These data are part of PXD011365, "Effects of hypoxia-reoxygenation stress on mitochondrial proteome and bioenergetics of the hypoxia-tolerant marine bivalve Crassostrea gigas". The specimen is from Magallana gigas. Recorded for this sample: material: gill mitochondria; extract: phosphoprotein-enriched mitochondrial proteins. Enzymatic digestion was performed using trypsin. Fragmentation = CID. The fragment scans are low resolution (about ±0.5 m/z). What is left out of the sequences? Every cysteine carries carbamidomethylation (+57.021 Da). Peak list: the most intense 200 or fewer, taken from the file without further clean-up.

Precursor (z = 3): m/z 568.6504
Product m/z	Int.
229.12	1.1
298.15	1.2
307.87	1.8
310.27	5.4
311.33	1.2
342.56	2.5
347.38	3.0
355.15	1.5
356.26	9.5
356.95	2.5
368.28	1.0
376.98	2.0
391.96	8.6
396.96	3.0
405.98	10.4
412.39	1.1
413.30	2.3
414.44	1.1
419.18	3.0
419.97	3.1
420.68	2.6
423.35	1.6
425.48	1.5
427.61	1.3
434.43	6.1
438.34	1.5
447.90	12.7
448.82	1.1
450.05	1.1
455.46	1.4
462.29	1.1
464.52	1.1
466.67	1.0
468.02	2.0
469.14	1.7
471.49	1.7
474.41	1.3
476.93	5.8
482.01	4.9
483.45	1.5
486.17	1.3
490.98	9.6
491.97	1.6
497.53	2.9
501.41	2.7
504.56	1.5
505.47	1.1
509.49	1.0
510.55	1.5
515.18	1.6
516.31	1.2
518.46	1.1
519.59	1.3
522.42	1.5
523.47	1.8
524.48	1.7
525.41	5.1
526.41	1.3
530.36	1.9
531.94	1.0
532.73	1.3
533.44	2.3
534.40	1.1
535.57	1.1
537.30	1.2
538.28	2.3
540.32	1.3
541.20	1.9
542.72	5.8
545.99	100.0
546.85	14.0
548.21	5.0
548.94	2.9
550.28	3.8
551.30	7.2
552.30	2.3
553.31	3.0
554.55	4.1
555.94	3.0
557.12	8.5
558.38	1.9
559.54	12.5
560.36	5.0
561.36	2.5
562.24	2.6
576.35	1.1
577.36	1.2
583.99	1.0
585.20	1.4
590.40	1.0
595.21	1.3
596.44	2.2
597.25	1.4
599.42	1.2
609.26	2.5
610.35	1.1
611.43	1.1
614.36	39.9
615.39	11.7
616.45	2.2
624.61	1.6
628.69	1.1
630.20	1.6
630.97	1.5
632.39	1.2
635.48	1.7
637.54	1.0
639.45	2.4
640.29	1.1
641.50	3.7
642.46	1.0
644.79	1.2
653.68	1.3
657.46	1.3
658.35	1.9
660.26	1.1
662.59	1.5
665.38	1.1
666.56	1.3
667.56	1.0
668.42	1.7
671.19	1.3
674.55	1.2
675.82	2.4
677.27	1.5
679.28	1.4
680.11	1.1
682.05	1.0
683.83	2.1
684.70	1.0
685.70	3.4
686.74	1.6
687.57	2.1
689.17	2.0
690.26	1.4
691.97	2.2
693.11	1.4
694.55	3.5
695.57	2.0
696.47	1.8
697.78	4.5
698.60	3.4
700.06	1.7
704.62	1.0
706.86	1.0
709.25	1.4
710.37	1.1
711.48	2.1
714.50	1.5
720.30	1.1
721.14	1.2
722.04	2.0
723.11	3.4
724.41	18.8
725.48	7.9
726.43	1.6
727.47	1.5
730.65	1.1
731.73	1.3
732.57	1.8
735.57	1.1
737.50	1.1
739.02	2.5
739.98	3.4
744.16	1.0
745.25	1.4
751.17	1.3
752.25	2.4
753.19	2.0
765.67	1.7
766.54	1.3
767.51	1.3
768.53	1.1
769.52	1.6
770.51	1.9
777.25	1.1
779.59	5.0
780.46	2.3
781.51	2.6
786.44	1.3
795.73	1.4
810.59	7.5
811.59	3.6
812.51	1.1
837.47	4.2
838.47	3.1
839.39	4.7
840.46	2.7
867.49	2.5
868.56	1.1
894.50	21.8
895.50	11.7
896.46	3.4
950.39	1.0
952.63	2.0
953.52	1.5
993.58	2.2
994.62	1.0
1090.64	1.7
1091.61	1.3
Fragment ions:
m/z 310.27: y2
m/z 356.26: b7^2
m/z 405.98: b8^2
m/z 447.90: y7^2
m/z 490.98: b10^2
m/z 545.99: y9^2
m/z 614.36: b6
m/z 615.39: b6 M+1
m/z 711.48: b7
m/z 724.41: y5
m/z 725.48: y5 M+1
m/z 810.59: b8
m/z 811.59: b8 M+1
m/z 837.47: y6
m/z 867.49: b9
m/z 868.56: b9 M+1
m/z 894.50: y7
m/z 895.50: y7 M+1
m/z 993.58: y8
m/z 994.62: y8 M+1
First choice: LKGESVPVGIDWLYK
Assignment confidence: confident
Mods: none
Precursor error: -0.0 ppm
Share of listed intensity explained: 42%
Bond coverage: 6 of 14
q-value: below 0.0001
Residues whose order the peaks leave open: L1-V6, D11-L13, Y14-K15